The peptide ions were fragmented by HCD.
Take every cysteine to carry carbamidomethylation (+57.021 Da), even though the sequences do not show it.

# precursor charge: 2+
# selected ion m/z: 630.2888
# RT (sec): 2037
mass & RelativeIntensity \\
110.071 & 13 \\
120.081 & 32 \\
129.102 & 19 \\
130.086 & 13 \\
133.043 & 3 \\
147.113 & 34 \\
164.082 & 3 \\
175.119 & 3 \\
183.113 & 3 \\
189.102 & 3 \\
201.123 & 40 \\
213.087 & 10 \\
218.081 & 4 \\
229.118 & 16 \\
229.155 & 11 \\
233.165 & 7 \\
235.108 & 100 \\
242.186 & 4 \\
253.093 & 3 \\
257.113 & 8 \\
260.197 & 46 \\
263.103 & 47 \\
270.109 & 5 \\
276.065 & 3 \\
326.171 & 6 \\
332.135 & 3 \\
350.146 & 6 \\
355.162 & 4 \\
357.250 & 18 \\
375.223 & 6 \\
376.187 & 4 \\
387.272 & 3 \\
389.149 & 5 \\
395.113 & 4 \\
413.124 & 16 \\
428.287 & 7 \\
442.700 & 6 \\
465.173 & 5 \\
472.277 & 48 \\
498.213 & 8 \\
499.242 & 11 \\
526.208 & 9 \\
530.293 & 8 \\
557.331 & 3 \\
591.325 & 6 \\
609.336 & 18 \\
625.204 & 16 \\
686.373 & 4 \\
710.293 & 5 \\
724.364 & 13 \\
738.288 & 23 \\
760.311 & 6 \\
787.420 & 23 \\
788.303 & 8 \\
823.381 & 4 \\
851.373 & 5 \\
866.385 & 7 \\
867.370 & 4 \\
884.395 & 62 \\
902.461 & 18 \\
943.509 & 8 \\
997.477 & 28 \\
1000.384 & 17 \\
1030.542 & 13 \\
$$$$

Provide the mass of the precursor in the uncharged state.
Applying (m/z − 1.00728) × 2 yields 1258.563 Da.

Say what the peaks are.
H immonium 110.07
F immonium 120.08
y1-H2O 129.10
y1-NH3 130.09
C(cam) immonium 133.04
y1 147.11
DI-CO internal 201.12
PD internal 213.09
DI internal 229.12
a2 235.11
y2-H2O 242.19
DH internal 253.09
y2 260.20
b2 263.10
CD internal 276.07
PDI internal 326.17
DHP internal 350.15
y3 375.22
b3 376.19
ICD internal 389.15
CDH internal 413.12
y7²⁺ 442.70
DHPD internal 465.17
y4 472.28
y8²⁺ 499.24
ICDH internal 526.21
y5-H2O 591.33
y5 609.34
y6 724.36
a6 760.31
b6 788.30
y7-H2O 866.39
y7-NH3 867.37
y7 884.40
y8 997.48
b8 1000.38

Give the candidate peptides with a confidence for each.
N[Deamidated]FICDHPDIK
Confidence in the match: 99%

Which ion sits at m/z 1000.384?
Peak m/z 1000.384 -> b8: the first 8 residues (NFICDHPD), charge 1+.

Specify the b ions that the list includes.
b2, b3, b6 and b8.

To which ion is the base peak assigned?
The annotation at m/z 235.108 is a2, which stands for the first 2 residues (NF), charge 1+, minus CO.

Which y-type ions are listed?
y1, y2, y3, y4, y5, y6, y7 and y8.